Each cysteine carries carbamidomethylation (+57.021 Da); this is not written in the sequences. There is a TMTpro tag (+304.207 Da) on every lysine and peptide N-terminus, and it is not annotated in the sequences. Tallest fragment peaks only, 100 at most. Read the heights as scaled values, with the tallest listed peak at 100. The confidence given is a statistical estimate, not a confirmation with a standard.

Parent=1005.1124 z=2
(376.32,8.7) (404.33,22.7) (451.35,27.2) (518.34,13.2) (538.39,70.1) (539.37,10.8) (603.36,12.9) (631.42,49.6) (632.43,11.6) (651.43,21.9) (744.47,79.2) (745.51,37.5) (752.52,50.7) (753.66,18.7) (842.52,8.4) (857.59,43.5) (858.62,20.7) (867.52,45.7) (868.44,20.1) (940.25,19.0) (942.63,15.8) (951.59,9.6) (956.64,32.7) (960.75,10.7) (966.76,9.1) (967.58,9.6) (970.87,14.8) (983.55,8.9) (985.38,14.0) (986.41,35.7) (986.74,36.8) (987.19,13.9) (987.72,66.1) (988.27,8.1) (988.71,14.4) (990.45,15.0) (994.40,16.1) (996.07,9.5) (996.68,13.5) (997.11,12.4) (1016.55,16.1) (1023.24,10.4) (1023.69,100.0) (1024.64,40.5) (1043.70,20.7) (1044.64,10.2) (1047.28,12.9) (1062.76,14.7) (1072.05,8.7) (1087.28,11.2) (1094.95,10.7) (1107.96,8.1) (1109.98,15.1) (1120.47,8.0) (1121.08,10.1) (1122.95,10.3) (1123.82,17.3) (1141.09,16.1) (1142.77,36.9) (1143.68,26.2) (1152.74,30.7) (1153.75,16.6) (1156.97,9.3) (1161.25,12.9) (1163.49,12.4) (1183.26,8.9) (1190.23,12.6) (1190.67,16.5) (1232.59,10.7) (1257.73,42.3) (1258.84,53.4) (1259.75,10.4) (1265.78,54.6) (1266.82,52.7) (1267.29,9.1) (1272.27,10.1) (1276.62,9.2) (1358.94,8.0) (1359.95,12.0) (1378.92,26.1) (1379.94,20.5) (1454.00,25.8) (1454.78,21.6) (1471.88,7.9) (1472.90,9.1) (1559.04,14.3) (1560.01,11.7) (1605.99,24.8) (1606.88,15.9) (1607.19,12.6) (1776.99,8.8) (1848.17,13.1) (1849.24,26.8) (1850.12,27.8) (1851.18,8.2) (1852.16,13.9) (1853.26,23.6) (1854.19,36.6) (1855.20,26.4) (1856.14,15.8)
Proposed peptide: VNLILEGVDTISK (99%)
Modified residues: only the fixed ones
Theoretical neutral mass: 2008.2065 Da
Mass error: +1.8 ppm
Measured neutral mass: 2008.210 Da
Residues whose order the peaks leave open: none
Fragment ions:
ion	m/z
y1	451.35
y2	538.39
y3	651.43
y4	752.52
y5	867.52
y7	1023.69
y8	1152.74
y9	1265.78
y10	1378.92
y12	1605.99
b1	404.33
b2	518.34
b3	631.42
b4	744.47
b5	857.59
b6	986.74
b7	1043.70
b8	1142.77
b9	1257.73
b10	1358.94
b11	1471.88
b12	1559.04
a1	376.32
a3	603.36
precursor-H2O++	996.07
y2 isotope	539.37
b3 isotope	632.43
b4 isotope	745.51
y4 isotope	753.66
b5 isotope	858.62
y5 isotope	868.44
y7 isotope	1024.64
b7 isotope	1044.64
b8 isotope	1143.68
y8 isotope	1153.75
y9 isotope	1266.82
y10 isotope	1379.94
b11 isotope	1472.90
b12 isotope	1560.01
y12 isotope	1606.88

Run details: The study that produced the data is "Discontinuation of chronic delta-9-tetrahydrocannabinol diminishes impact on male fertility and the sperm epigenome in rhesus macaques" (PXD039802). The sample comes from Macaca mulatta. Sample conditions: run type: fraction series; material: seminal fluid; mixed conditions: pre-THC, moderate THC, heavy THC and post-discontinuation samples plus pooled reference. Peptides were produced with trypsin as the protease. Which instrument? Orbitrap Fusion. Low-resolution MS/MS; allow 0.5 m/z on fragment masses.